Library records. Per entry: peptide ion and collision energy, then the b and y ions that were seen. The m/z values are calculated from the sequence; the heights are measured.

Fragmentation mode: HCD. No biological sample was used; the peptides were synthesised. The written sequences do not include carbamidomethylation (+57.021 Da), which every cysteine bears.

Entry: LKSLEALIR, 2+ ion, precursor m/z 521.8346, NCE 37
[175.119] 110 y1,
[242.186] 90 b2,
[288.203] 20 y2,
[329.218] 40 b3,
[401.287] 20 y3,
[465.293] 90 y8^2,
[472.324] 140 y4,
[601.367] 140 y5,
[714.451] 180 y6,
[801.483] 1000 y7,
[929.578] 50 y8

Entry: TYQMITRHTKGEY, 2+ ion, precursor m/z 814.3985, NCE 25
[265.118] 50 b2,
[393.177] 140 b3,
[496.240] 180 y4,
[524.217] 110 b4,
[566.782] 80 b9^2,
[597.288] 110 y5,
[630.830] 840 b10^2,
[637.301] 50 b5,
[659.340] 230 b11^2,
[682.343] 330 y11^2,
[723.862] 1000 b12^2,
[734.347] 60 y6,
[890.448] 90 y7,
[894.450] 130 b7,
[991.496] 200 y8,
[1031.509] 110 b8,
[1104.580] 140 y9,
[1132.557] 130 b9,
[1235.620] 160 y10,
[1363.679] 70 y11

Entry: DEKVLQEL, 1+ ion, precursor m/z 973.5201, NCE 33
[132.102] 50 y1,
[245.077] 70 b2,
[261.145] 20 y2,
[373.172] 350 b3,
[389.203] 60 y3,
[472.240] 1000 b4,
[502.287] 30 y4,
[585.324] 370 b5,
[713.383] 100 b6,
[729.451] 50 y6,
[842.425] 70 b7,
[858.493] 30 y7

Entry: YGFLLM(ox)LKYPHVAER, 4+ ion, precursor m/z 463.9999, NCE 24
[175.119] 21 y1,
[221.092] 129 b2,
[306.167] 32 y5^2,
[354.693] 54 y6^2,
[368.160] 32 b3,
[375.199] 86 y3,
[420.557] 21 y10^3,
[436.225] 86 y7^2,
[458.252] 204 y11^3,
[460.578] 21 b11^3,
[474.267] 97 y4,
[495.946] 269 y12^3,
[500.272] 43 y8^2,
[544.969] 430 y13^3,
[556.814] 86 y9^2,
[563.976] 1000 y14^3,
[611.326] 21 y5,
[630.332] 183 y10^2,
[686.874] 215 y11^2,
[708.379] 65 y6,
[743.416] 54 y12^2,
[871.442] 21 y7

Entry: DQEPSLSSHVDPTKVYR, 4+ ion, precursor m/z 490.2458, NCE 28
[175.119] 63 y1,
[219.129] 11 y3^2,
[244.093] 505 b2,
[333.700] 21 y5^2,
[338.182] 63 y2,
[373.135] 116 b3,
[382.227] 895 y6^2,
[401.216] 21 y10^3,
[430.226] 63 y11^3,
[437.251] 137 y3,
[439.740] 63 y7^2,
[467.921] 21 y12^3,
[489.274] 21 y8^2,
[496.932] 84 y13^3,
[529.283] 1000 y14^3,
[557.804] 63 y9^2,
[565.346] 105 y4,
[572.297] 21 y15^3,
[601.320] 137 y10^2,
[644.836] 358 y11^2,
[666.393] 74 y5,
[701.378] 232 y12^2,
[744.894] 453 y13^2,
[763.446] 200 y6,
[793.420] 21 y14^2,
[878.473] 95 y7,
[977.541] 21 y8

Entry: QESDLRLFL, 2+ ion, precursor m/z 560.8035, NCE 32
[132.102] 220 y1,
[258.108] 100 b2,
[279.170] 200 y2,
[345.140] 20 b3,
[365.180] 10 b6^2,
[421.722] 10 b7^2,
[495.256] 250 b8^2,
[548.355] 320 y4,
[661.440] 920 y5,
[729.353] 40 b6,
[776.466] 260 y6,
[842.437] 20 b7,
[863.499] 1000 y7,
[989.505] 30 b8,
[992.541] 210 y8